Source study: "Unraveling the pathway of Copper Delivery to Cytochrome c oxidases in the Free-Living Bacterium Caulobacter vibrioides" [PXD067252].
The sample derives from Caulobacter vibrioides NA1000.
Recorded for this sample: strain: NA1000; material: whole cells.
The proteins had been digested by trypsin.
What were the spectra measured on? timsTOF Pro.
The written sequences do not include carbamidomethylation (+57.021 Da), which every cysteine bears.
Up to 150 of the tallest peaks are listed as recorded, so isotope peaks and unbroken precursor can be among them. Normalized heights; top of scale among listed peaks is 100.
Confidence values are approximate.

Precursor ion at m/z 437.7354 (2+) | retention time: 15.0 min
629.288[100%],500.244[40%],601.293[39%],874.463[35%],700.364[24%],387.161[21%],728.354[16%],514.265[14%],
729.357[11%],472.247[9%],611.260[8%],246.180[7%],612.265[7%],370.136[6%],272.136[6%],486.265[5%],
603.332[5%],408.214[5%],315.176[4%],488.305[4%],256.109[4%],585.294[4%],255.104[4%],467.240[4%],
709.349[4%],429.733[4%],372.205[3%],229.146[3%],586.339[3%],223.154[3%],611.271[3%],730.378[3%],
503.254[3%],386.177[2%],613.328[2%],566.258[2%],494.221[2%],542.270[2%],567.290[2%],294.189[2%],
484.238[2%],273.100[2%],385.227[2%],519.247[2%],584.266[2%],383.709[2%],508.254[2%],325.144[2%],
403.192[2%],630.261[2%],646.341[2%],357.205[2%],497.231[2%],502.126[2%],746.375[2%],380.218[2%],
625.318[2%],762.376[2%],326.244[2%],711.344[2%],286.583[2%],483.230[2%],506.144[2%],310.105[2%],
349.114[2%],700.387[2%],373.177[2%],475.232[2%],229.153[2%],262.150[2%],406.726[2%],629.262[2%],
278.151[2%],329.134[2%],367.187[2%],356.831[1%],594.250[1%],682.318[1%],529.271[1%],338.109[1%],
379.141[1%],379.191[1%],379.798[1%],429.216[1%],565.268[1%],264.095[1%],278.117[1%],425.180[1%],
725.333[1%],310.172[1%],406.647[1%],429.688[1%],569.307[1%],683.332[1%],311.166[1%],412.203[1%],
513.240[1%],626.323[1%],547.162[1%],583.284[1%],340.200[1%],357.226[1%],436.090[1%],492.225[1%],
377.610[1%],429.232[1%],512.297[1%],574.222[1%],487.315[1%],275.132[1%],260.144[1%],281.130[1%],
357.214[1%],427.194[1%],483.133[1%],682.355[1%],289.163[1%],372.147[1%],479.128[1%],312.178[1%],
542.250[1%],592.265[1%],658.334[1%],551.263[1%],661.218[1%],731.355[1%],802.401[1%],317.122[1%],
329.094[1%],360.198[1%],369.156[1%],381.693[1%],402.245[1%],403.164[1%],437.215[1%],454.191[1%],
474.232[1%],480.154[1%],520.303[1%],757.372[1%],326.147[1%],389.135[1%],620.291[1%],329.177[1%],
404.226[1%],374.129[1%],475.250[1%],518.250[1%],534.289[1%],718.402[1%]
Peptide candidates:
  DRDLEVK: 0.99
Modified residues: none
Chemical formula: C36H63N11O14
Calculated mass: 873.4556 Da
Precursor mass error: +0.7 ppm
Explained intensity: 57%
Cleavages seen: 6 of 6
Protein's organism: Caulobacter vibrioides
Precursor neutral mass: 873.456 Da
Cleavage: one end was not made by the enzyme
Order not fixed by the main ion series: none
Fragment matches:
ion	m/z
y2-NH3	229.153
y2	246.180
b2	272.136
y3-H2O	357.214
b3-NH3	370.136
y6²⁺	380.218
b3	387.161
parent-NH3²⁺	429.216
a4	472.247
y4	488.305
b4	500.244
a5	601.293
y5	603.332
b5-H2O	611.271
b5	629.288
a6	700.364
b6	728.354
b6 isotope	729.357
parent	874.463